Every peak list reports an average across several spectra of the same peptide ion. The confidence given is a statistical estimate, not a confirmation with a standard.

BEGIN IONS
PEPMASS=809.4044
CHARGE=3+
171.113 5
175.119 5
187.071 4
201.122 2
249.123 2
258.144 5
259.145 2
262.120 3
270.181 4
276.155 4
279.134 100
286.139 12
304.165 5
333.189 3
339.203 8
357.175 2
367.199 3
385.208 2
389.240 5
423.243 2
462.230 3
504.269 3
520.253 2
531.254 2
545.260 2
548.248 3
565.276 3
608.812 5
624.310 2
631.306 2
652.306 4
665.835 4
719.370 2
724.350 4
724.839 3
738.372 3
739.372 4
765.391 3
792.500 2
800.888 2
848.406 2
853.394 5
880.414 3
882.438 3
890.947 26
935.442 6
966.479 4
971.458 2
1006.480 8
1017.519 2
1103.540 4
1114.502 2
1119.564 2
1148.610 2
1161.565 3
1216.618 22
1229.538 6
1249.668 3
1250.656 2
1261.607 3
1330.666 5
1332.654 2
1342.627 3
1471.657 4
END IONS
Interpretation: (+100.02)-FIERVGFFNPIASEKEEGTR
Reliability: 0.99
Modified residues: succinylation on the N-terminus | Intensity explained: 29% | Bonds covered: 12 of 19 | Source protein: Small ribosomal subunit protein bS16 (rpsP, P0A7T3) | Stretches of unproven order: F1-R4, V5-F7, K15-E16, G18-T19
Peak annotations: y1 175.12; int VGF 304.17; y3 333.19; y4 462.23; y11^2 608.81; y12^2 665.84; y6 719.37; y13^2 739.37; y7 848.41; y16-NH3^2 882.44; y16^2 890.95; y8 935.44; y9 1006.48; y10 1119.56; y11 1216.62; y12 1330.67

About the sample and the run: Organism: Escherichia coli. The fragmentation method was HCD.